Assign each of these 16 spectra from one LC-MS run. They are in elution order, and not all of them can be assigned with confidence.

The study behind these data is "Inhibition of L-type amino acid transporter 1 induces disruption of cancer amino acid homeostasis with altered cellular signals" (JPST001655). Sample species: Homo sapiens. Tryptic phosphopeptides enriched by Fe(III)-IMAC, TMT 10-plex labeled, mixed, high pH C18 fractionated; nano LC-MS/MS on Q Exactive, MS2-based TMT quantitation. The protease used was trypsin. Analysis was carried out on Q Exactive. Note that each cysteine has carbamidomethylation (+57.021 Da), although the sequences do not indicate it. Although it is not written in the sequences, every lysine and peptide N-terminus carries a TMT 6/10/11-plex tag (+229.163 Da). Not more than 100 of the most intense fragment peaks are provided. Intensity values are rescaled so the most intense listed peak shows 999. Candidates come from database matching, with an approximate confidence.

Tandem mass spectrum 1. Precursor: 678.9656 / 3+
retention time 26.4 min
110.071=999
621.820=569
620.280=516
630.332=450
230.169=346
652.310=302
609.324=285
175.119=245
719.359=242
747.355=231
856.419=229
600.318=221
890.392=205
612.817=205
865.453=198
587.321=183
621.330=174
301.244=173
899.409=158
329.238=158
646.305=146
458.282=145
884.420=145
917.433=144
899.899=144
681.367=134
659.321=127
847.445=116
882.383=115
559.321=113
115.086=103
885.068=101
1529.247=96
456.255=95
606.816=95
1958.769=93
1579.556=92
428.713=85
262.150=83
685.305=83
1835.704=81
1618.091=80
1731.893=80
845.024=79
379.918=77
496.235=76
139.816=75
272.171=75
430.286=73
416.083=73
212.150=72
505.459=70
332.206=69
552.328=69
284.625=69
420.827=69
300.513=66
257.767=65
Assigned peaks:
y1 +R: 175.119
y2 +S: 262.150
y5 +PTC: 620.280
b1 +V: 329.238
b2 +E: 458.282
b3 +E: 587.321
b4 +C: 747.355
b5 +H: 884.420
b9-H3PO4++: 659.321
a1: 301.244
a2: 430.286
a3: 559.321
a4: 719.359
a5: 856.419
parent-H3PO4+++: 646.305
imm H: 110.071
cleaved tag: 230.169
Assignment: VEECHHGRT[+79.9663]PTCSR
Match probability: 99%
Formula: C75[13C]4H129N27[15N]O29PS2; Theoretical neutral mass: 2033.8764 Da; Error: -0.7 ppm

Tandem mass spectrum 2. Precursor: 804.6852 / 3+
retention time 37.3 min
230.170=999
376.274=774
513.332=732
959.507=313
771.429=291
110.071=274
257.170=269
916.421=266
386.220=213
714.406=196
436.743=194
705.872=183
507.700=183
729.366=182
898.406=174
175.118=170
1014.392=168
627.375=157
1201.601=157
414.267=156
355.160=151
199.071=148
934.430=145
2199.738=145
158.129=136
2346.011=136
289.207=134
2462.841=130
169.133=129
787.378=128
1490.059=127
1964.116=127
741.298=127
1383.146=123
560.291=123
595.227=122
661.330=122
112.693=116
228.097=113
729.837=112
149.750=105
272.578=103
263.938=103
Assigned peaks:
y1 +K: 376.274
y2 +H: 513.332
y2++: 257.170
y3 +N: 627.375
y4 +S: 714.406
y5 +G: 771.429
y5++: 386.220
y6++ +T: 436.743
y7 +S: 959.507
y10 +GGQ: 1201.601
b4-H3PO4: 560.291
b5-H3PO4: 661.330
b5-H2O: 741.298
b8-H3PO4: 1014.392
imm H: 110.071
cleaved tag: 230.170
Assignment: S[+79.9663]SSSTGS[+79.9663]EVGGQSTGSNHK
Match probability: 25%
Other candidates: SS[+79.9663]SSTGS[+79.9663]EVGGQSTGSNHK [20%]; SSS[+79.9663]STGS[+79.9663]EVGGQSTGSNHK [20%]; SSSS[+79.9663]TGS[+79.9663]EVGGQSTGSNHK [10%]
The site of the modification is ambiguous.

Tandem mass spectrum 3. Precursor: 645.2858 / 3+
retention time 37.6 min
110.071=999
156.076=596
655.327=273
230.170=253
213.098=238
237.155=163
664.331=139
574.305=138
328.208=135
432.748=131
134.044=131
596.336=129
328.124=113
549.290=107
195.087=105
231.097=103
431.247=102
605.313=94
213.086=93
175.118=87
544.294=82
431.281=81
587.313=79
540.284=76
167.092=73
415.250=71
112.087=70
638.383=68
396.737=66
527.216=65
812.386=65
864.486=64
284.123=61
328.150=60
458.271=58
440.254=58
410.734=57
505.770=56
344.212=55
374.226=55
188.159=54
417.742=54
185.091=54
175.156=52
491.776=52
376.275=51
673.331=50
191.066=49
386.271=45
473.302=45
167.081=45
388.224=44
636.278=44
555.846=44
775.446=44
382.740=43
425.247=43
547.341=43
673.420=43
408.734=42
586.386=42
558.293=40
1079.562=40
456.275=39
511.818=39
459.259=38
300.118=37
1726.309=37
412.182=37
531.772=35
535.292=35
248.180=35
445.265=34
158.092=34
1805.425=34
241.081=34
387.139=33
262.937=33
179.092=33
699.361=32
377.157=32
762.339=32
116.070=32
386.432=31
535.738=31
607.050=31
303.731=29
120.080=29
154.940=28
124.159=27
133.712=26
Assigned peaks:
y1 +H: 156.076
y2 +G: 213.098
y3 +D: 328.124
y5 +AQ: 527.216
b2 +SR: 473.302
b2++: 237.155
b3 +L: 586.386
y2-H2O: 195.087
b2-NH3: 456.275
b4-H3PO4++: 328.208
b5-H3PO4++: 396.737
b6-H3PO4++: 440.254
b7-H3PO4++: 505.770
b8-H3PO4++: 549.290
b10-H3PO4++: 655.327
b13-H3PO4++: 812.386
SP-H2O internal: 167.081
SP internal: 185.091
PD internal: 213.086
PDA internal: 284.123
SPD internal: 300.118
PDAQ internal: 412.182
imm H: 110.071
imm R-NH3: 112.087
cleaved tag: 230.170
Assignment: SRLS[+79.9663]HSMSPDAQDGH
Match probability: 95%
Other candidates: SRLSHS[+79.9663]MSPDAQDGH [5%]
The site of the modification is ambiguous.
Formula: C72[13C]4H122N24[15N]O30PS; Theoretical neutral mass: 1932.8352 Da; Error: +0.2 ppm

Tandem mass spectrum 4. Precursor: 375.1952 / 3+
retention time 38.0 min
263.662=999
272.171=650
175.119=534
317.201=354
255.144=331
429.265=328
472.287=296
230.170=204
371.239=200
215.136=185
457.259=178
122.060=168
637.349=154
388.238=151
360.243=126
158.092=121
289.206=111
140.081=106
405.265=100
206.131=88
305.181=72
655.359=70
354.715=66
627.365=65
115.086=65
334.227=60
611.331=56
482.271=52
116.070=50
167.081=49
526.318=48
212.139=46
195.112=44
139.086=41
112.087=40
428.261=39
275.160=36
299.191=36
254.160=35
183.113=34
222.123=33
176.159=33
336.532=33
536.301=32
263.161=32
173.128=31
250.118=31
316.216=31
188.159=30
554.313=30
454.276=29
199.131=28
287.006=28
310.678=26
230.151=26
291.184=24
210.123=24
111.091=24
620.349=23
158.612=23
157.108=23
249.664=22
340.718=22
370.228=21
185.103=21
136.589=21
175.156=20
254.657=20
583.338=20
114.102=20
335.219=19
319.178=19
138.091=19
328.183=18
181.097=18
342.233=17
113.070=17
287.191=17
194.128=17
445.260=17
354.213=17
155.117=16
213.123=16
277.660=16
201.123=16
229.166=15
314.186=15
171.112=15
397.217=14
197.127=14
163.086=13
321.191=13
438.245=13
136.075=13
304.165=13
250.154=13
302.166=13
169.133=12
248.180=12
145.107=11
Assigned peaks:
y1 +R: 175.119
y2 +P: 272.171
y2++: 136.589
y3 +V: 371.239
y4 +T: 472.287
b1 +S: 317.201
b2 +A: 388.238
y1-H2O: 157.108
y1-NH3: 158.092
y2-H2O: 254.160
y2-NH3: 255.144
y3-NH3: 354.213
y4-H2O: 454.276
b2-H2O: 370.228
b3-H3PO4: 457.259
b4-H3PO4: 554.313
b5-H3PO4: 655.359
a1: 289.206
a2: 360.243
VP-CO internal: 169.133
TV-CO internal: 173.128
TV-H2O internal: 183.113
VP internal: 197.127
TV internal: 201.123
imm R-NH3: 112.087
cleaved tag: 230.170
Assignment: SAS[+79.9663]PTVPR
Match probability: 99%
Formula: C42[13C]4H80N12[15N]O17P; Theoretical neutral mass: 1122.5637 Da; Error: +0.0 ppm

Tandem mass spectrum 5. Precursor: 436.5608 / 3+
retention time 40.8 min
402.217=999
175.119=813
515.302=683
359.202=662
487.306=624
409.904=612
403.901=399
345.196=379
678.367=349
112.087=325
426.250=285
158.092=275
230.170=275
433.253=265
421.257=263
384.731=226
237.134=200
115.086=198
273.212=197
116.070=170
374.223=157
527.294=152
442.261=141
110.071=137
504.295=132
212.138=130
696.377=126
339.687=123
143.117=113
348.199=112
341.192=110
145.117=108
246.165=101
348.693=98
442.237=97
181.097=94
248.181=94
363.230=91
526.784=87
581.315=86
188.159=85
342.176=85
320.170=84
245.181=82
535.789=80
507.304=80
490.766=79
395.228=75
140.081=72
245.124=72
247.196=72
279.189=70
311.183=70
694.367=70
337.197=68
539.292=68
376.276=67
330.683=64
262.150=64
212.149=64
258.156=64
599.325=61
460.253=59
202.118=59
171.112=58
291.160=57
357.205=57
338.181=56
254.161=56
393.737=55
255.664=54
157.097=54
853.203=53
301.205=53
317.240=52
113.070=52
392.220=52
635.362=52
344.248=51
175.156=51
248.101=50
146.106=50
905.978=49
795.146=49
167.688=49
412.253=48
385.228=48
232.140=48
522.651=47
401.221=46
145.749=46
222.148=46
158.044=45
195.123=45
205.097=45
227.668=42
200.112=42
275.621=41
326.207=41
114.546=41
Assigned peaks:
y1 +R: 175.119
y2 +S: 262.150
y3 +P: 359.202
b1 +D: 345.196
b2 +G: 402.217
b3 +L: 515.302
b5++ +PR: 384.731
y1-NH3: 158.092
y2-NH3: 245.124
y3-H2O: 341.192
y3-NH3: 342.176
y4-H3PO4: 442.237
y6-H3PO4++: 348.199
y8-H3PO4++: 433.253
b6-H3PO4++: 426.250
a2: 374.223
a3: 487.306
parent-H3PO4+++: 403.901
GL-CO internal: 143.117
GL internal: 171.112
PR internal: 254.161
imm R-NH3: 112.087
cleaved tag: 230.170
Assignment: DGLPRT[+79.9663]PSR
Match probability: 99%
Formula: C49[13C]4H92N16[15N]O19P; Theoretical neutral mass: 1306.6598 Da; Error: +0.6 ppm

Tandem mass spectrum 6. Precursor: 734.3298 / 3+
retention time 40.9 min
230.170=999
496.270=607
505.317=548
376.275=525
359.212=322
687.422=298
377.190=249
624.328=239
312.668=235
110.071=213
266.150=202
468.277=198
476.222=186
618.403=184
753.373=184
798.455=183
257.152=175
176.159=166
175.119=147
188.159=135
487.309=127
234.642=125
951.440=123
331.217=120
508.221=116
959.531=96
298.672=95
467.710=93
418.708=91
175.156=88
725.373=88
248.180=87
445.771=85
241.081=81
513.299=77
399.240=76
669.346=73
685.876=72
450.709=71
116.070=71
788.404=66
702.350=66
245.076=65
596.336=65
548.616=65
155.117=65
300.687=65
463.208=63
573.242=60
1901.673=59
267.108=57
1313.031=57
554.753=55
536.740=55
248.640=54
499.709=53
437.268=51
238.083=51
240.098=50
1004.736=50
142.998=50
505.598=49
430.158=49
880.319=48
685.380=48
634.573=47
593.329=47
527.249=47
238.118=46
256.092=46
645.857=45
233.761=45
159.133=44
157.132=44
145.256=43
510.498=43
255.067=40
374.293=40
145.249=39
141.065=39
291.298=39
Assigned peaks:
y1 +K: 376.275
y2 +E: 505.317
y3 +L: 618.403
b1 +E: 359.212
b2 +H: 496.270
b2++: 248.640
b3 +Q: 624.328
b3++: 312.668
b4 +E: 753.373
b4++: 377.190
b5++ +M[+15.9949]: 450.709
b6++ +D: 508.221
y2-H2O: 487.309
y4-H3PO4: 687.422
y7-H3PO4: 959.531
b6-CH4SO: 951.440
b6-NH3++: 499.709
a1: 331.217
a2: 468.277
a3: 596.336
a4: 725.373
DE internal: 245.076
imm H: 110.071
cleaved tag: 230.170
Assignment: EHQEM[+15.9949]DEGSQS[+79.9663]LEK
Match probability: 90%
Other candidates: EHQEM[+15.9949]DEGS[+79.9663]QSLEK [5%]
The site of the modification is ambiguous.
Formula: C81[13C]8H144N21[15N]2O37PS; Theoretical neutral mass: 2199.9761 Da; Error: -3.9 ppm

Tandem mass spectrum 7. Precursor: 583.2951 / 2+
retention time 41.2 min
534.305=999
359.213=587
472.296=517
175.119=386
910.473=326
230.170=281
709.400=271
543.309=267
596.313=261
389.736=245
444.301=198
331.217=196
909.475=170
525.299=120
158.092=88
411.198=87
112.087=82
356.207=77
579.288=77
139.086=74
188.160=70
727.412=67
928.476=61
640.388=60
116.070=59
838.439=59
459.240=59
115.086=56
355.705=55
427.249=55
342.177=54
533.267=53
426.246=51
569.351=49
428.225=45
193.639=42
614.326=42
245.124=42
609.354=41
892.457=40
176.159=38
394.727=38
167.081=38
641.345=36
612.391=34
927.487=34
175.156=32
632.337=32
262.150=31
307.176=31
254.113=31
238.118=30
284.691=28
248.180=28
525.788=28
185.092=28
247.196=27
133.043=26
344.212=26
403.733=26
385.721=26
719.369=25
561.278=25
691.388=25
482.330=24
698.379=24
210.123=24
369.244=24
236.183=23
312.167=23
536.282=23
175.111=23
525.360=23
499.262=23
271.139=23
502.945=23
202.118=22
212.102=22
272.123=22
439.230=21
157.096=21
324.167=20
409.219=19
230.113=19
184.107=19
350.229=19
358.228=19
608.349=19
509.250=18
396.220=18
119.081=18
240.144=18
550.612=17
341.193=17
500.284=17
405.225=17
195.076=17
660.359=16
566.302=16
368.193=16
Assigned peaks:
y1 +R: 175.119
y2 +S: 262.150
b1 +E: 359.213
b2 +I: 472.296
b3 +P: 569.351
b4 +A: 640.388
y1-NH3: 158.092
y2-NH3: 245.124
y3-H2O: 341.193
y3-NH3: 342.177
y4-H3PO4: 428.225
y5-H3PO4: 499.262
y6-H3PO4: 596.313
b5-H3PO4: 709.400
a1: 331.217
a2: 444.301
a4: 612.391
parent-H3PO4++: 534.305
PS-CO internal: 157.096
PS-H2O internal: 167.081
PS internal: 185.092
imm R-NH3: 112.087
cleaved tag: 230.170
Assignment: EIPAS[+79.9663]PSR
Match probability: 98%
Formula: C44[13C]4H82N12[15N]O18P; Theoretical neutral mass: 1164.5743 Da; Error: +1.2 ppm

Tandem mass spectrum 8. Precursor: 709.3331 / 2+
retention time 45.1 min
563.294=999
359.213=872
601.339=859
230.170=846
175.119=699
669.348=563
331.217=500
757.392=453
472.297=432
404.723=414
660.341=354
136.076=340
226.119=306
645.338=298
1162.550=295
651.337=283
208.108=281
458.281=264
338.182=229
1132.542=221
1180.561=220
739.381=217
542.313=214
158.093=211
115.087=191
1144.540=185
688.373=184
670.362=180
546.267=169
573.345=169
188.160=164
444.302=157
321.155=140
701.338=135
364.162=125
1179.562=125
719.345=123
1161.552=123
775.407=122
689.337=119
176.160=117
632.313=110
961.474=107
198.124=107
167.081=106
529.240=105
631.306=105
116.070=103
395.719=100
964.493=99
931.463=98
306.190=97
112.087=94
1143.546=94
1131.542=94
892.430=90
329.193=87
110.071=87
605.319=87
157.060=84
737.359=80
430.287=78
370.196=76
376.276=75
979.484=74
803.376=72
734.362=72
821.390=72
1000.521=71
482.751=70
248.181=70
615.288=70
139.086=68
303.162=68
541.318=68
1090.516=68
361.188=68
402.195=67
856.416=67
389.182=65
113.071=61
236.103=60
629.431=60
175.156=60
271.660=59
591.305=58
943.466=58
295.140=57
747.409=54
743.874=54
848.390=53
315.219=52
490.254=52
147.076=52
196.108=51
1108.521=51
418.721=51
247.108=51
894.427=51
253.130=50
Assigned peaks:
y1 +R: 175.119
y2 +Y: 338.182
y4 +PQ: 563.294
b1 +E: 359.213
b2 +I: 472.297
b3 +E: 601.339
b4 +S: 688.373
y1-NH3: 158.093
y2-NH3: 321.155
y4-NH3: 546.267
y5-H3PO4: 632.313
y6-H3PO4: 719.345
y7-H3PO4: 848.390
y8-H3PO4: 961.474
b4-H2O: 670.362
b5-H3PO4: 757.392
a1: 331.217
a2: 444.302
a3: 573.345
parent-H3PO4++: 660.341
PQ-CO internal: 198.124
PQ internal: 226.119
PQY internal: 389.182
imm R-NH3: 112.087
imm Y: 136.076
cleaved tag: 230.170
Assignment: EIESS[+79.9663]PQYR
Match probability: 99%
Formula: C55[13C]4H94N14[15N]O23P; Theoretical neutral mass: 1416.6489 Da; Error: +1.9 ppm

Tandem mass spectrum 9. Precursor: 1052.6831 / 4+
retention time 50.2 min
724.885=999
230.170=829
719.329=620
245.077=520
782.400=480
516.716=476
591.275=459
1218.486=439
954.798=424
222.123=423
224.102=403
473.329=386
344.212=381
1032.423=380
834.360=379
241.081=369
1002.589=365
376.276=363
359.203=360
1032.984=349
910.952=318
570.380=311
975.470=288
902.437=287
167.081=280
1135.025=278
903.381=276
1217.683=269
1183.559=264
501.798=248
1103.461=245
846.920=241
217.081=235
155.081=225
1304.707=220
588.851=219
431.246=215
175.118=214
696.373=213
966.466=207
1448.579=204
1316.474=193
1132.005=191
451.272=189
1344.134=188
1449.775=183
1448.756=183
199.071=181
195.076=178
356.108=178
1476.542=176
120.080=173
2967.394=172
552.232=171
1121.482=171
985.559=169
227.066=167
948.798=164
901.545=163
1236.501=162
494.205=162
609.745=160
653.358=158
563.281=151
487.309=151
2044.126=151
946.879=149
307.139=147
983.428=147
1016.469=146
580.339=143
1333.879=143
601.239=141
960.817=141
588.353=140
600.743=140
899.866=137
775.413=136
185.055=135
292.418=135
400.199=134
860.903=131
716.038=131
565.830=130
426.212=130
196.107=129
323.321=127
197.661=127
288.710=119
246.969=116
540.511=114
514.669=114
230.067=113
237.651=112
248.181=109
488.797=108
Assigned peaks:
y1 +R: 175.118
y3 +PS: 359.203
y6 +ANK: 901.545
y6++: 451.272
y7 +T: 1002.589
y7++: 501.798
y8++ +Q: 565.830
y9 +S: 1217.683
y10 +S: 1304.707
y11++ +S: 696.373
y12 +G: 1448.756
y12++: 724.885
y13++ +D: 782.400
y14++ +E: 846.920
y15++ +Q: 910.952
y16++ +E: 975.470
y17++ +D: 1032.984
y19++ +GF: 1135.025
y20++ +P: 1183.559
b1 +N: 344.212
b2 +S: 431.246
b3 +C: 591.275
b4 +Q: 719.329
b5 +D: 834.360
b9: 1316.474
y7-NH3: 985.559
y15-NH3++: 902.437
y16-H2O++: 966.466
b6-H3PO4: 903.381
b7-H3PO4: 1032.423
b8-H3PO4: 1103.461
b9-H3PO4: 1218.486
a3: 563.281
PG internal: 155.081
DE-CO internal: 217.081
DE-H2O internal: 227.066
DE internal: 245.077
imm F: 120.080
cleaved tag: 230.170
Assignment: NSCQDS[+79.9663]EADEETS[+79.9663]PGFDEQEDGSSSQTANKPSR
Match probability: 80%
Other candidates: NSCQDS[+79.9663]EADEET[+79.9663]SPGFDEQEDGSSSQTANKPSR [20%]
The site of the modification is ambiguous.

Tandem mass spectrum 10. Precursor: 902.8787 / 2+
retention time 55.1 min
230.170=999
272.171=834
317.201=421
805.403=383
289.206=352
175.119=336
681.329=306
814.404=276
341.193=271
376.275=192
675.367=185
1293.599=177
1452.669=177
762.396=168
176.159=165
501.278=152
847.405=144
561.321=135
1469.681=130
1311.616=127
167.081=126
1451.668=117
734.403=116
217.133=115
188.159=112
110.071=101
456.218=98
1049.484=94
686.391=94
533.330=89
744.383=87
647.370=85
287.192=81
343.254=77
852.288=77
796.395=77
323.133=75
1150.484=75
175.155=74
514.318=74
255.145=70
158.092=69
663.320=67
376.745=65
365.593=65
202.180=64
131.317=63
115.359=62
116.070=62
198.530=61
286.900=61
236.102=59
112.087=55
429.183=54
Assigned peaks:
y1 +R: 175.119
y2 +P: 272.171
b1 +S: 317.201
b3 +PF: 561.321
b4 +N: 675.367
b5 +S: 762.396
y1-NH3: 158.092
y2-NH3: 255.145
y3-H3PO4: 341.193
y4-H3PO4: 456.218
y6-H3PO4: 681.329
b5-H2O: 744.383
a1: 289.206
a3: 533.330
a4: 647.370
a5: 734.403
imm R-NH3: 112.087
cleaved tag: 230.170
Assignment: SPFNSPS[+79.9663]PQDS[+79.9663]PR
Match probability: 98%
Formula: C68[13C]4H112N19[15N]O30P2; Theoretical neutral mass: 1803.7433 Da; Error: -0.3 ppm

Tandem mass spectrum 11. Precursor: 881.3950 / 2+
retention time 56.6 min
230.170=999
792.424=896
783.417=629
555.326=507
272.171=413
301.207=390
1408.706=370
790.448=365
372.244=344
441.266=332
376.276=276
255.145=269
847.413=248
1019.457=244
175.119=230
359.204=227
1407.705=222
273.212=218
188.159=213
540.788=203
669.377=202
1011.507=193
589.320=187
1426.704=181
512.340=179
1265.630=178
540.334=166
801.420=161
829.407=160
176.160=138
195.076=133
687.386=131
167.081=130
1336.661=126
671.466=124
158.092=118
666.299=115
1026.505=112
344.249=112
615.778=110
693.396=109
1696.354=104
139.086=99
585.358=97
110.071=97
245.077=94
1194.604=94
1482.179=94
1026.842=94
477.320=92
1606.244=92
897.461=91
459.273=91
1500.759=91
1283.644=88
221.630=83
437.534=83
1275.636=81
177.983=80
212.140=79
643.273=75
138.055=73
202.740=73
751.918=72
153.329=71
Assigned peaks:
y1 +R: 175.119
y2 +P: 272.171
y3 +S: 359.204
y5 +PV: 555.326
b1 +A: 301.207
b2 +A: 372.244
y1-NH3: 158.092
y2-NH3: 255.145
y8-H3PO4: 897.461
y9-H3PO4: 1026.505
b3-H3PO4: 441.266
b4-H3PO4: 540.334
b5-H3PO4: 669.377
b6-H3PO4: 829.407
a1: 273.212
a2: 344.249
cleaved tag: 230.170
Assignment: AAS[+79.9663]VECIS[+79.9663]PVSPR
Match probability: 99%
Formula: C65[13C]4H119N18[15N]O28P2S; Theoretical neutral mass: 1760.7772 Da; Error: -1.0 ppm

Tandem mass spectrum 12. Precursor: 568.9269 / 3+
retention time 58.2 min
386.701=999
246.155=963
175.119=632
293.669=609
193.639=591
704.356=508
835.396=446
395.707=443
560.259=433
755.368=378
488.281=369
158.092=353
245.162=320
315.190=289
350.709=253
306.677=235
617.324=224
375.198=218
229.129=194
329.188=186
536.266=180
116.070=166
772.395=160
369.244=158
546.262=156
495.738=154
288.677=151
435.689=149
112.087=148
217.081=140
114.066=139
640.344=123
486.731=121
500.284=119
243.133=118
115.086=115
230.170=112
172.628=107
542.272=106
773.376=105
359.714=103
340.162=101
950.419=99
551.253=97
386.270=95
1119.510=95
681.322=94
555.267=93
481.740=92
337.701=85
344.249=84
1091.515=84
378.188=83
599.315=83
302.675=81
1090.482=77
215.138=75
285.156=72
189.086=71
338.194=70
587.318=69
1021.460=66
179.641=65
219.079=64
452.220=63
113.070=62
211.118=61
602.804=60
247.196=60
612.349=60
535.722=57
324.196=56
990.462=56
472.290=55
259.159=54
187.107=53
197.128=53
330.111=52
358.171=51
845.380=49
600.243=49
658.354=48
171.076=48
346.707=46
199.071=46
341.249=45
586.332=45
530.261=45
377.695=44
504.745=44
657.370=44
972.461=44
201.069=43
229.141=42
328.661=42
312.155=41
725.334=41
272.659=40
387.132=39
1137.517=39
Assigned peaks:
y1 +R: 175.119
y2 +A: 246.155
y3 +E: 375.198
y4 +I: 488.281
y5 +E: 617.324
y6 +S: 704.356
y7 +M: 835.396
y8 +D: 950.419
y9 +A: 1021.460
b1 +R: 386.270
b1++: 193.639
b2++ +M: 259.159
b5++ +S[+79.9663]AD: 435.689
y1-NH3: 158.092
y2-NH3: 229.129
y3-NH3: 358.171
y5-H2O: 599.315
y10-H3PO4: 1090.482
b2-NH3: 500.284
b3-H3PO4: 586.332
b3-H3PO4++: 293.669
b4-H3PO4: 657.370
b4-H3PO4++: 329.188
b5-H3PO4: 772.395
b5-H3PO4++: 386.701
b6-H3PO4++: 452.220
b7-H3PO4: 990.462
b7-H3PO4++: 495.738
b7-H2O++: 535.722
b8-H3PO4: 1119.510
b8-H3PO4++: 560.259
b8-H2O++: 600.243
b10-H3PO4++: 681.322
parent-H3PO4+++: 536.266
SE-CO internal: 189.086
SE-H2O internal: 199.071
MS-H2O internal: 201.069
EI-CO internal: 215.138
SE internal: 217.081
MS internal: 219.079
EI internal: 243.133
imm R-NH3: 112.087
cleaved tag: 230.170
Assignment: RMS[+79.9663]ADMSEIEAR
Match probability: 99%
Formula: C62[13C]4H115N19[15N]O26PS2; Theoretical neutral mass: 1703.7575 Da; Error: +0.8 ppm

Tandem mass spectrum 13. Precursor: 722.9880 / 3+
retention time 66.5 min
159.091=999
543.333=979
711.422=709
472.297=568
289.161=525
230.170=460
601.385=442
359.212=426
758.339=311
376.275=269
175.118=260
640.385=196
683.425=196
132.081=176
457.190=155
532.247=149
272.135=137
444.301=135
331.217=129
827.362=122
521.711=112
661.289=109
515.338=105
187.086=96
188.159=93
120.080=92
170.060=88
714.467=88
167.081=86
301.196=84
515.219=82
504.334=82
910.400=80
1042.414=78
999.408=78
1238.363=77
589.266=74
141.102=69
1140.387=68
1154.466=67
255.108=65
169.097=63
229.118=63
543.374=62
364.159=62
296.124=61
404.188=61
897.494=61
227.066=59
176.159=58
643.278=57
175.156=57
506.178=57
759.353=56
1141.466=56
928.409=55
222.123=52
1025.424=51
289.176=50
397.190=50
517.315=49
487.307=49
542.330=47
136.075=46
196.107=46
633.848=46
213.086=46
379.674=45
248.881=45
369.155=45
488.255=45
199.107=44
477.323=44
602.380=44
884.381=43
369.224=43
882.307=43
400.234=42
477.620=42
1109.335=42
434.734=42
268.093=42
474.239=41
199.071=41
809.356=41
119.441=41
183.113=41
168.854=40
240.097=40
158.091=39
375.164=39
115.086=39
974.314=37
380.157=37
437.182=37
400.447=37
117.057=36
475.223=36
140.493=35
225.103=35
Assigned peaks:
y1 +R: 175.118
y2 +N: 289.161
y3 +D: 404.188
y4 +Q: 532.247
y5 +E: 661.289
y6 +P: 758.339
y6++: 379.674
b1 +E: 359.212
b2 +L: 472.297
b3 +A: 543.333
b4 +P: 640.385
b5 +A: 711.422
b6 +W: 897.494
y1-NH3: 158.091
y2-NH3: 272.135
y4-NH3: 515.219
y5-H2O: 643.278
y7-H3PO4: 827.362
y8-H3PO4: 928.409
a1: 331.217
a2: 444.301
a3: 515.338
a5: 683.425
AP-CO internal: 141.102
AP internal: 169.097
imm W: 159.091
cleaved tag: 230.170
Assignment: ELAPAWEDTS[+79.9663]PEQDNR
Match probability: 95%
Other candidates: ELAPAWEDT[+79.9663]SPEQDNR [5%]
The site of the modification is ambiguous.
Formula: C86[13C]4H137N23[15N]O36P; Theoretical neutral mass: 2165.9469 Da; Error: -2.2 ppm

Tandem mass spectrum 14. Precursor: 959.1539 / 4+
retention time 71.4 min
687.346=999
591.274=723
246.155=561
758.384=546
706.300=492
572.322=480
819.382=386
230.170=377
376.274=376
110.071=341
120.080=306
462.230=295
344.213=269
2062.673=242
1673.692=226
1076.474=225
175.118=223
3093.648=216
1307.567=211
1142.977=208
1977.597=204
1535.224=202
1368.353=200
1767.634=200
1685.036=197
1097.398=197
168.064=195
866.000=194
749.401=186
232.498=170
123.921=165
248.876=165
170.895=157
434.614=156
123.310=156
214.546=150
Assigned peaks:
y1 +R: 175.118
y2 +A: 246.155
y4 +SE: 462.230
y5 +E: 591.274
y6 +D: 706.300
y7 +L: 819.382
y9 +EQ: 1076.474
b1 +N: 344.213
b3 +ID: 572.322
b4 +D: 687.346
b5 +A: 758.384
b17++: 1142.977
imm H: 110.071
imm F: 120.080
cleaved tag: 230.170
Assignment: NIDDAS[+79.9663]QMDLFHRDSDDDQTEEQLDESEAR
Match probability: 60%
Other candidates: NIDDASQMDLFHRDS[+79.9663]DDDQTEEQLDESEAR [25%]
The site of the modification is ambiguous.

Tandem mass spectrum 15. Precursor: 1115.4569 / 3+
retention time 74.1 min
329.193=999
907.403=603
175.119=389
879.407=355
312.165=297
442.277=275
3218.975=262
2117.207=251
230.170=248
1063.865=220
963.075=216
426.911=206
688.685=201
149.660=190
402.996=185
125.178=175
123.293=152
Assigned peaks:
y1 +R: 175.119
y3 +PG: 329.193
y4 +L: 442.277
b6: 907.403
y3-NH3: 312.165
a6: 879.407
cleaved tag: 230.170
Assignment: TCETGEPMEAES[+79.9663]GDTSSEGPAQVY[+79.9663]LPGR
Match probability: 5%
Other candidates: TCETGEPMEAESGDTSS[+79.9663]EGPAQVY[+79.9663]LPGR [5%]; TCETGEPMEAES[+79.9663]GDTSS[+79.9663]EGPAQVYLPGR [5%]; TCETGEPMEAESGDTS[+79.9663]SEGPAQVY[+79.9663]LPGR [5%]
The site of the modification is ambiguous.

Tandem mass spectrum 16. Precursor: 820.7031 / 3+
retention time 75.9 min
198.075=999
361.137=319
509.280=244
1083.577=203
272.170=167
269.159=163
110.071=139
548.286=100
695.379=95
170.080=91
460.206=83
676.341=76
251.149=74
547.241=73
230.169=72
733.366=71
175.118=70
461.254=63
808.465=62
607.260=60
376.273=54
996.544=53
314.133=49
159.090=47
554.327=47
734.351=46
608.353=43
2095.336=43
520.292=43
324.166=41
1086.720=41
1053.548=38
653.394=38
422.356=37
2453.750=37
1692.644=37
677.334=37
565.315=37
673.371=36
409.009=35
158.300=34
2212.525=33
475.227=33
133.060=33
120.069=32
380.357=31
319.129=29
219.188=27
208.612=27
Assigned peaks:
y2 +HL: 269.159
y5 +TAI: 554.327
y6 +V: 653.394
b3 +GSS: 461.254
b4 +S: 548.286
b5 +Q: 676.341
b6 +G: 733.366
b14: 1692.644
y2-H2O: 251.149
a4: 520.292
imm H: 110.071
cleaved tag: 230.169
Assignment: GSSSQGPS[+79.9663]QTST[+79.9663]PTDVTAIHL
Match probability: 20%
Other candidates: GSSSQGPSQTS[+79.9663]T[+79.9663]PTDVTAIHL [15%]; GSSSQGPSQTST[+79.9663]PT[+79.9663]DVTAIHL [15%]; GSSSQGPSQT[+79.9663]ST[+79.9663]PTDVTAIHL [15%]
The site of the modification is ambiguous.